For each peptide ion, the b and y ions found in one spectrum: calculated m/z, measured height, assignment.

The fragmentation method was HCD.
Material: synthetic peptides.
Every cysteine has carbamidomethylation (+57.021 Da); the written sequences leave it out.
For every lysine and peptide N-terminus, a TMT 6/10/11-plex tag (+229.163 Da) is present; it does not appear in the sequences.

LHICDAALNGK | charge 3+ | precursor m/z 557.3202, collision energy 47
240.660=19% <b2^2>; 297.202=6% <b3^2>; 343.254=47% <b1>; 376.276=13% <y1>; 377.218=10% <b4^2>;
433.297=27% <y2>; 434.731=47% <b5^2>; 470.250=3% <b6^2>; 480.313=100% <b2>; 547.340=26% <y3>;
593.397=16% <b3>; 660.424=6% <y4>; 731.461=1% <y5>; 868.455=5% <b5>

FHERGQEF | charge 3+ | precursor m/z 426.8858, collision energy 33
166.086=68% <y1>; 257.652=19% <b2^2>; 322.174=4% <b3^2>; 377.239=30% <b1>; 400.224=25% <b4^2>;
428.735=32% <b5^2>; 492.764=100% <b6^2>; 514.298=12% <b2>; 557.286=68% <b7^2>; 636.310=3% <y5>;
643.340=6% <b3>; 765.353=9% <y6>

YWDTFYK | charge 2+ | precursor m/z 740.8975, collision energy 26
376.276=32% <y1>; 393.234=56% <b1>; 394.231=4% <y4^2>; 539.339=24% <y2>; 579.313=21% <b2>;
686.407=14% <y3>; 694.340=98% <b3>; 787.455=100% <y4>; 795.387=17% <b4>; 902.482=34% <y5>;
942.456=17% <b5>; 1088.561=53% <y6>; 1105.519=20% <b6>

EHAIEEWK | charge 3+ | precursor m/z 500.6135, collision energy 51
248.639=36% <b2^2>; 284.158=3% <b3^2>; 359.213=100% <b1>; 376.276=30% <y1>; 467.266=1% <y5^2>;
496.272=78% <b2>; 562.355=9% <y2>; 567.309=21% <b3>; 680.393=1% <b4>; 691.398=2% <y3>

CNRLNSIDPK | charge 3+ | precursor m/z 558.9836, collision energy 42
237.168=6% <y2^2>; 330.676=8% <b3^2>; 376.276=20% <y1>; 387.218=1% <b4^2>; 390.201=6% <b1>;
444.240=4% <b5^2>; 473.328=100% <y2>; 487.756=8% <b6^2>; 504.244=5% <b2>; 544.298=3% <b7^2>;
588.355=5% <y3>; 601.811=50% <b8^2>; 660.345=2% <b3>; 773.429=1% <b4>; 788.472=1% <y5>;
974.504=2% <b6>; 1202.615=5% <b8>

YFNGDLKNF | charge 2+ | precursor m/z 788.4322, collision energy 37
166.086=6% <y1>; 393.234=49% <b1>; 540.302=23% <b2>; 637.387=27% <y3>; 648.871=21% <b7^2>;
654.345=21% <b3>; 705.893=25% <b8^2>; 711.366=8% <b4>; 750.471=49% <y4>; 826.393=100% <b5>;
865.498=7% <y5>; 922.520=21% <y6>; 939.477=24% <b6>; 1036.562=29% <y7>; 1183.631=21% <y8>